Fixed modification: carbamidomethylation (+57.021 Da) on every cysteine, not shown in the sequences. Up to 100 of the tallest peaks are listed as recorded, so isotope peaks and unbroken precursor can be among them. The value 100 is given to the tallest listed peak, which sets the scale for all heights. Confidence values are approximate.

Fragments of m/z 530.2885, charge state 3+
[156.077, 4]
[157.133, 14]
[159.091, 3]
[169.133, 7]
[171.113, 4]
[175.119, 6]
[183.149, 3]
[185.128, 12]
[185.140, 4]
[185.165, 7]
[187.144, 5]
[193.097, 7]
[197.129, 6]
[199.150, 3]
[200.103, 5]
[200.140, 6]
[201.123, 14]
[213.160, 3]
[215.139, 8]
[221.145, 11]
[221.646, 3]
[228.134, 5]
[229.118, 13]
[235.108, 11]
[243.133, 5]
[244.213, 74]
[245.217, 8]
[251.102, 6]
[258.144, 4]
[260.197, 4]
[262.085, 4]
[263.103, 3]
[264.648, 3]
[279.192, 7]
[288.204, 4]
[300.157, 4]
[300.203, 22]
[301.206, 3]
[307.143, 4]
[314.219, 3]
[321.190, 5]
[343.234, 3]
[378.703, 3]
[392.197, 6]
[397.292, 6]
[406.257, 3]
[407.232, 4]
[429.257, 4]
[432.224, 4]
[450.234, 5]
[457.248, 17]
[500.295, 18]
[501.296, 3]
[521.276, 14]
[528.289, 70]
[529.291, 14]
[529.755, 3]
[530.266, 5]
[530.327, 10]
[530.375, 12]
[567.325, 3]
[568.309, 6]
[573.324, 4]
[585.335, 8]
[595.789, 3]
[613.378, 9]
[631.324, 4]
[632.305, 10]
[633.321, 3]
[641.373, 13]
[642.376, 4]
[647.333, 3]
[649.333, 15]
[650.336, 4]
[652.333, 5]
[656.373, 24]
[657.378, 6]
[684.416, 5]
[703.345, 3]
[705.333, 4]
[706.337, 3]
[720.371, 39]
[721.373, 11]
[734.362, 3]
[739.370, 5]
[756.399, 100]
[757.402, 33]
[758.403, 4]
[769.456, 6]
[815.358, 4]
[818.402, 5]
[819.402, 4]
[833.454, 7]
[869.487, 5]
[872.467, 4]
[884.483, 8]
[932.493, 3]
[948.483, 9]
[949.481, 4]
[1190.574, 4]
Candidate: RATGAALDIAQNM[+15.9949]LK
ID confidence: 99%
Modifications: oxidation on M13
Chemical formula: C66H117N21O22S
Calculated mass: 1587.8403 Da
Intensity explained: 54%
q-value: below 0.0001
Source protein: Protein transport protein SEC23 (EHI_008730, A0A8U0WPW4)
Residues whose order the peaks leave open: R1-A5, L14-K15
Assignments:
200.10,int(GAA)
260.20,y2
264.65,b6^2
300.16,int(ALD)
321.19,b7^2
343.23,y3-64
378.70,b8^2
407.23,y3
429.26,a5
457.25,b5
500.30,a6
501.30,a6 13C
521.28,y4
528.29,b6
529.29,b6 13C
585.34,y5-64
613.38,a7
632.31,y5-17
641.37,b7
642.38,b7 13C
649.33,y5
650.34,y5 13C
656.37,y6-64
657.38,y6-64 13C
703.35,y6-17
720.37,y6
721.37,y6 13C
739.37,b8-17
756.40,b8
757.40,b8 13C
758.40,b8 13C2
769.46,y7-64
833.45,y7
869.49,b9
884.48,y8-64
948.48,y8
949.48,y8 13C

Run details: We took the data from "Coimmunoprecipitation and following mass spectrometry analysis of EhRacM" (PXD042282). Sample source (organism): Entamoeba histolytica HM-1:IMSS. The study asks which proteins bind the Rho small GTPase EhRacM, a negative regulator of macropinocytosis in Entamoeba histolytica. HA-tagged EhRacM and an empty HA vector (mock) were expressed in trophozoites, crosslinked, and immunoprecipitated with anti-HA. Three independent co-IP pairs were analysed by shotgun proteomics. Sample details: strain: HM-1:IMSS; material: trophozoites; genotype: empty vector (pEhEx-HA mock); treatment: DSP crosslinking; medium: BIS medium; extract: anti-HA co-immunoprecipitation eluate. Proteins were proteolysed with trypsin. Spectrometer: Orbitrap Fusion Lumos.